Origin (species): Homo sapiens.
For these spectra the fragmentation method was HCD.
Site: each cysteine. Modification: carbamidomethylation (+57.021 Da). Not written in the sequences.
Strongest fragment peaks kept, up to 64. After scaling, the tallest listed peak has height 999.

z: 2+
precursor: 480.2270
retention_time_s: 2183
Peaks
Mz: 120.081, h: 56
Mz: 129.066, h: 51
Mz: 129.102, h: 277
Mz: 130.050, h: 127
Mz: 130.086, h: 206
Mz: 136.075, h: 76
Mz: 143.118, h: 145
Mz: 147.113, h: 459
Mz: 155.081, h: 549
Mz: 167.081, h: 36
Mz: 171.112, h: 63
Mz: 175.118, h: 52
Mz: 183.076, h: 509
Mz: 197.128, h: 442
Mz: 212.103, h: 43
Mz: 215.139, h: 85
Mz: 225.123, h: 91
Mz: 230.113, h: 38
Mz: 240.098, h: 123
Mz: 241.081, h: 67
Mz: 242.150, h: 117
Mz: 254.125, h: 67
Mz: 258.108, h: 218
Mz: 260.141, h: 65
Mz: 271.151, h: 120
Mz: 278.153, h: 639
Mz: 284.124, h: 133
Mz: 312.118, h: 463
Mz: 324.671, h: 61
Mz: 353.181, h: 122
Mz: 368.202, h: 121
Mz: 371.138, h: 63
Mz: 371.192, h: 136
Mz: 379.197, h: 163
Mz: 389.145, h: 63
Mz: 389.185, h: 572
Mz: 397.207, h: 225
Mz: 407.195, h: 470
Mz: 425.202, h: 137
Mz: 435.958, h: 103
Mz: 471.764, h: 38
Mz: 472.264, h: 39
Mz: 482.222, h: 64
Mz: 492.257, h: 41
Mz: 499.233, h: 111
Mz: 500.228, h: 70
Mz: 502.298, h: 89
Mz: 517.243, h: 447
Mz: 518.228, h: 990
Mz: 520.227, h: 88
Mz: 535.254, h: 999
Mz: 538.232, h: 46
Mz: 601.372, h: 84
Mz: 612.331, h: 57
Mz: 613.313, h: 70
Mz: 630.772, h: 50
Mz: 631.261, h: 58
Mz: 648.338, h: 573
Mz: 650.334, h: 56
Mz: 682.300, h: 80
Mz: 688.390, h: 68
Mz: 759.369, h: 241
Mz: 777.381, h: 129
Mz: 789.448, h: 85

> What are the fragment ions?
147.113 -> y1; 278.153 -> y2; 407.195 -> y3; 535.254 -> y4; 648.338 -> y5; 324.671 -> y5^2; 777.381 -> y6; 183.076 -> b2; 312.118 -> b3; 425.202 -> b4; 682.300 -> b6; 129.102 -> y1-18; 130.086 -> y1-17; 260.141 -> y2-18; 389.185 -> y3-18; 517.243 -> y4-18; 518.228 -> y4-17; 759.369 -> y6-18; 155.081 -> a2; 284.124 -> a3; 397.207 -> a4; 230.113 -> QE-28 internal; 240.098 -> QE-18 internal; 242.150 -> IQ internal; 258.108 -> QE internal; 353.181 -> EIQ-18 internal; 371.138 -> QEM-18 internal; 371.192 -> EIQ internal; 389.145 -> QEM internal

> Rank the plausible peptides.
[-17.0265]-QAEIQEMK [almost certain, 99%]

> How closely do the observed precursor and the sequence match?
Calculated m/z 480.2288 implies an error of -3.7 ppm.